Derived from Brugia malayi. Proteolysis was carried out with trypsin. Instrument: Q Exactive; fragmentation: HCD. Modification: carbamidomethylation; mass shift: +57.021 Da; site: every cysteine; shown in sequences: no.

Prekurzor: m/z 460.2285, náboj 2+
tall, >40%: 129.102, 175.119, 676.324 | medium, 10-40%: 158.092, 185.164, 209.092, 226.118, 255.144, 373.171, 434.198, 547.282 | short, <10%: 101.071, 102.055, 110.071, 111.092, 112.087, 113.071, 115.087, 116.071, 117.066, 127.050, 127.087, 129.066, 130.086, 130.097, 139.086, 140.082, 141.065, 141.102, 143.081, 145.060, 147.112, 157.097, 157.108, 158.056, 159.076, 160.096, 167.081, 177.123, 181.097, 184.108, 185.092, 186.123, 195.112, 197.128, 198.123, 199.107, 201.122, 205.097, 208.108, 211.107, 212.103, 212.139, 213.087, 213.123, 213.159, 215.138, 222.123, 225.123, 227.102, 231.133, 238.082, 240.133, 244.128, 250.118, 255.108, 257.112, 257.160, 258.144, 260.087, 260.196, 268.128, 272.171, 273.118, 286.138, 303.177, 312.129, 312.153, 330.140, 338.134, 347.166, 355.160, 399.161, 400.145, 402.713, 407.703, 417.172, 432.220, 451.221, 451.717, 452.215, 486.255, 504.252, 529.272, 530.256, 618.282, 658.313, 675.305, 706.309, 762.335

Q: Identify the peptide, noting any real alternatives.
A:
  DKELSGDR	99%

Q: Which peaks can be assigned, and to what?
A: E immonium at 102.055 | R-NH3 immonium at 112.087 | internal SG-CO at 117.066 | internal SG-H2O at 127.050 | internal SG at 145.060 | y1-H2O at 157.108 | y1-NH3 at 158.092 | y1 at 175.119 | internal LS at 201.122 | y4-NH3²⁺ at 209.092 | b2-H2O at 226.118 | b2-NH3 at 227.102 | internal KE-H2O at 240.133 | b2 at 244.128 | internal KE at 258.144 | internal SGD at 260.087 | y2-NH3 at 273.118 | y3-NH3 at 330.140 | y3 at 347.166 | b3-H2O at 355.160 | b3 at 373.171 | y7²⁺ at 402.713 | y4-NH3 at 417.172 | y4 at 434.198 | prec-H2O²⁺ at 451.221 | prec-NH3²⁺ at 451.717 | b4 at 486.255 | y5-H2O at 529.272 | y5-NH3 at 530.256 | y5 at 547.282 | y6-H2O at 658.313 | y6 at 676.324

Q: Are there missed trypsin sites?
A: The missed-cleavage count is 1, with no cut after K2.

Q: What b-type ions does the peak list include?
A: b2, b3 and b4.